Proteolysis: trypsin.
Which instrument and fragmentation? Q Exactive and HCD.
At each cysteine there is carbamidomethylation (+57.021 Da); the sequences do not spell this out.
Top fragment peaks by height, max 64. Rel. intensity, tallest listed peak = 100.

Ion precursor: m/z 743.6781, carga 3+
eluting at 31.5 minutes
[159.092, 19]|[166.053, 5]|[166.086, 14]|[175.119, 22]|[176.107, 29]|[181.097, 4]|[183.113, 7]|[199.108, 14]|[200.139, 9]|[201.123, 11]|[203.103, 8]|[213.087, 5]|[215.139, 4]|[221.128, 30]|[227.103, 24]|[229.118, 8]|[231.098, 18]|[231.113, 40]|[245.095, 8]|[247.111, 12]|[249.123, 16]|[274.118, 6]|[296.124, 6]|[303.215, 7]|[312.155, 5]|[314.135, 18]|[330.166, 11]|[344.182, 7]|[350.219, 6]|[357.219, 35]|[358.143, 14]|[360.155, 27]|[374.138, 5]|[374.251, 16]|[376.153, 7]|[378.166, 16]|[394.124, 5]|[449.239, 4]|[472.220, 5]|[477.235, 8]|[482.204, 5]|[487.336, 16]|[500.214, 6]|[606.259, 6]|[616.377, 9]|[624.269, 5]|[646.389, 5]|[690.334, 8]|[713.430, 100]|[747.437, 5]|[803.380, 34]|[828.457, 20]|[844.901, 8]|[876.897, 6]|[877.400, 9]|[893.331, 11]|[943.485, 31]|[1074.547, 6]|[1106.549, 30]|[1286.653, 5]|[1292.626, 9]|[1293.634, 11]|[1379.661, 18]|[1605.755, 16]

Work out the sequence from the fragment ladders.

From precursor m/z 743.6781 and charge 3+, the neutral mass comes to 2228.012 Da.

The y-ion series, read from the C-terminus, with a start of 19.018 (water plus a proton):
y1 175.119: +156.101 = R
y2 303.215: +128.096 = K
y3 374.251: +71.036 = A
y4 487.336: +113.085 = L/I
y5 616.377: +129.041 = E
y6 713.430: +97.053 = P
y7 828.457: +115.027 = D
y8 943.485: +115.028 = D
y9 1106.549: +163.064 = Y
y10 1292.626: +186.077 = W
y11 1379.661: +87.035 = S
y13 1605.755: +226.094 = a gap that may be E + P (this step gives no order)
Last y -> MH+ (whole peptide): 623.26 = an open gap

The b ions, taken from the N-terminus, build up from a proton (1.007):
b2 249.123: +248.116 = a gap that may be F + T (this step gives no order)
b3 378.166: +129.043 = E
b4 477.235: +99.069 = V
b5 624.269: +147.034 = M(+15.99)

Sequence with mass gaps: [248.116]EVM[Oxidation][226.094]SWYDDPELAKR. I and L are not distinguished.

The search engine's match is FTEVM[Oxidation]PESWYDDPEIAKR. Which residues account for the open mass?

FT accounts for the 248.116 gap (calc. 248.116).
PE accounts for the 226.094 gap (calc. 226.095).
The whole peptide comes to 2228.010 Da, against 2228.012 measured.

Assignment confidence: 99%
Labelled peaks: immonium W = 159.09; y1 = 175.12; internal PE-CO = 199.11; internal AK = 200.14; internal EV-CO = 201.12; internal TE-CO = 203.10; internal DP = 213.09; a2 = 221.13; internal PE = 227.10; internal EV = 229.12; internal TE = 231.10; b2-H2O = 231.11; internal M[Oxidation]P = 245.10; internal VM[Oxidation] = 247.11; b2 = 249.12; internal SW = 274.12; internal PES-H2O = 296.12; y2 = 303.22; internal TEV-H2O = 312.16; internal PES = 314.14; internal TEV = 330.17; y6++ = 357.22; internal EVM[Oxidation]-H2O = 358.14; b3-H2O = 360.16; internal M[Oxidation]PE = 374.14; y3 = 374.25; internal EVM[Oxidation] = 376.15; b3 = 378.17; internal YDD = 394.12; a4 = 449.24; b4 = 477.24; y4 = 487.34; internal PESW = 500.21; b5-H2O = 606.26; y5 = 616.38; b5 = 624.27; y11++ = 690.33; y6 = 713.43; y13++ = 803.38; y7 = 828.46; y14-CH4SO++ = 844.90; y14++ = 876.90; y14++ isotope = 877.40; y8 = 943.49; y9 = 1106.55; y10 = 1292.63; y10 isotope = 1293.63; y11 = 1379.66; y13 = 1605.76